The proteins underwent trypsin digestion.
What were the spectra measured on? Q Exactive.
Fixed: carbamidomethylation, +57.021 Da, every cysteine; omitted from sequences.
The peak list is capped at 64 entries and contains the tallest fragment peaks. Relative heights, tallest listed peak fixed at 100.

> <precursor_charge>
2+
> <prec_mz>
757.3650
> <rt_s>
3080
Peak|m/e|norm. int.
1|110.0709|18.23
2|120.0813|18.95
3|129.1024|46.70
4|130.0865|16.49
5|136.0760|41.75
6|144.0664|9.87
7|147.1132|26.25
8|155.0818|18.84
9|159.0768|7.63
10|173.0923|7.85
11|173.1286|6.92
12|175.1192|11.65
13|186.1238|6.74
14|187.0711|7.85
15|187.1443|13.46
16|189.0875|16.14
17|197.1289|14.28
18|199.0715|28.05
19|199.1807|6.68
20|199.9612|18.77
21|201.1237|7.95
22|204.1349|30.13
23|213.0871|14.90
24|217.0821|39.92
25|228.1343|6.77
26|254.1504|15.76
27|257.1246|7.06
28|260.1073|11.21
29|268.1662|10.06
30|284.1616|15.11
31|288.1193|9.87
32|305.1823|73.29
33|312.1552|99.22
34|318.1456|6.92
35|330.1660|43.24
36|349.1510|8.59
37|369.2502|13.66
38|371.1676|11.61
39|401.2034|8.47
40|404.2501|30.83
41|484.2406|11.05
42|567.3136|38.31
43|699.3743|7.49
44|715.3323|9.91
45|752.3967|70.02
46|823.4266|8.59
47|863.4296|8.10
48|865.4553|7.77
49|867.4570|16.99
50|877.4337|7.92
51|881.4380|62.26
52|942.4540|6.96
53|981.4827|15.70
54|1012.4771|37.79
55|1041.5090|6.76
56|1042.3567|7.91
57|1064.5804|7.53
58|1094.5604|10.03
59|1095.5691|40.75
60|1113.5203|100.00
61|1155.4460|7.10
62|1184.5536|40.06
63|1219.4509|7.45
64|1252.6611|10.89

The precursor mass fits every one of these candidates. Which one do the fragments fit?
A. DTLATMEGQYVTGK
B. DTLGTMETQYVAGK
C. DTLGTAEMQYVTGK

Answer: A (DTLATMEGQYVTGK). The b and y ion matches total 13 for A, 5 for B and 8 for C.

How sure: 0.99
Fragment annotation: 147.11 is y1 | 204.13 is y2 | 305.18 is y3 | 404.25 is y4 | 567.31 is y5 | 752.40 is y7 | 881.44 is y8 | 1012.48 is y9 | 1113.52 is y10 | 1184.55 is y11 | 217.08 is b2 | 330.17 is b3 | 401.20 is b4 | 129.10 is y1-H2O | 130.09 is y1-NH3 | 186.12 is y2-H2O | 863.43 is y8-H2O | 199.07 is b2-H2O | 312.16 is b3-H2O | 484.24 is b5-H2O | 189.09 is a2 | 155.08 is int. AT-H2O | 159.08 is int. TG | 173.09 is int. AT | 173.13 is int. VT-CO | 187.07 is int. EG | 201.12 is int. VT | 349.15 is int. GQY | 136.08 is Y immonium